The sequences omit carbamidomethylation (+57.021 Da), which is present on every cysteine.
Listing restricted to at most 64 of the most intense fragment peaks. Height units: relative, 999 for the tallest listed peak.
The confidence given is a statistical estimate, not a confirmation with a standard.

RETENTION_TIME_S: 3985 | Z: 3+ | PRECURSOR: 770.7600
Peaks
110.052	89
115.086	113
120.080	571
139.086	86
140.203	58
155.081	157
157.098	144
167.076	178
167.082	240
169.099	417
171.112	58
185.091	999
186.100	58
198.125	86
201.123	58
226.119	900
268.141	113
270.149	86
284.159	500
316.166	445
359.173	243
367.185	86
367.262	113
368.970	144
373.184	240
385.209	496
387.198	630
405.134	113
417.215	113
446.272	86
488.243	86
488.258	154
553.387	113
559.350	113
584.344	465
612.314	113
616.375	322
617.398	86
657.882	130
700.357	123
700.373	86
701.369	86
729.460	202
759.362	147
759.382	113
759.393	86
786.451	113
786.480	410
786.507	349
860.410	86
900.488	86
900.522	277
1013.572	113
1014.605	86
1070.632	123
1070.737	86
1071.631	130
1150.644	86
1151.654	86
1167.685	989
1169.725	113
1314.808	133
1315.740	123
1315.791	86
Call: [Acetyl]-AAVTPAFAPQFPGLNGLGLSIAR [0.45]; or [Acetyl]-AAVTPAFAPQFPGLNGLGLSLAR [0.45]
Fragment assignments under the best match:
120.080,immonium F
155.081,int. PG
157.098,a2
167.082,b2-H2O
169.099,int. PA
171.112,int. AV
185.091,b2
198.125,int. PQ-CO
201.123,int. VT
226.119,int. PQ
270.149,int. TPA
284.159,b3
316.166,int. PAF
373.184,int. PQF
385.209,b4
387.198,int. PAFA
417.215,int. TPAF
446.272,y4
559.350,y5
584.344,y12^2+
612.314,int. PAFAPQ
616.375,y6
657.882,y13^2+
700.373,b7
729.460,y7
786.480,y8
900.522,y9
1070.632,y11
1071.631,y11 M+1
1150.644,y12-NH3
1151.654,y12-NH3 M+1
1167.685,y12

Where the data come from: This sample is of Vitis vinifera origin. Sample details: material: leaf apoplastic fluid; extract: apoplastic proteins, methanol/ammonium acetate precipitated, in-gel trypsin digest. The digest was prepared with trypsin. Data were collected on TripleTOF 6600.